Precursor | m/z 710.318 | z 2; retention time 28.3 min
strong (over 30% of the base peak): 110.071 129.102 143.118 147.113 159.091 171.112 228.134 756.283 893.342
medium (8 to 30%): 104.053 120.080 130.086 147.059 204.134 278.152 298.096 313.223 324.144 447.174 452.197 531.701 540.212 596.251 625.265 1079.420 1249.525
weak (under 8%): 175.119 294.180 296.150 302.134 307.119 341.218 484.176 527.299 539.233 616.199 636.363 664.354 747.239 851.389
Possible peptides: {"AVGIWHC(+57.02)GSC(+71.04)MK": "90%"}
Molecular formula: C60H94N18O16S3 | Share of listed intensity explained: 91% | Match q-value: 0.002 | Residues the ladder does not order: A1-V2
Assigned peaks:
| m/z | ion |
|---|---|
| 104.053 | Imm-M |
| 110.071 | Imm-H |
| 129.102 | y1-H2O |
| 130.086 | y1-NH3 |
| 143.118 | a2 |
| 147.113 | y1 |
| 159.091 | Imm-W |
| 171.112 | b2 |
| 228.134 | b3 |
| 278.152 | y2 |
| 296.150 | internal WH-CO |
| 298.096 | internal HC(+57.02) |
| 313.223 | a4 |
| 324.144 | internal WH |
| 341.218 | b4 |
| 447.174 | y7 2+ |
| 452.197 | y3 |
| 484.176 | internal WHC(+57.02) |
| 527.299 | b5 |
| 531.701 | y8-NH3 2+ |
| 539.233 | y4 |
| 540.212 | y8 2+ |
| 596.251 | y5 |
| 625.265 | y10 2+ |
| 636.363 | a6 |
| 664.354 | b6 |
| 756.283 | y6 |
| 893.342 | y7 |
| 1079.420 | y8 |
| 1249.525 | y10 |

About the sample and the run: Taxonomy: Homo sapiens. Enzymatic digestion was performed using trypsin. Setup: LTQ Orbitrap Velos, HCD.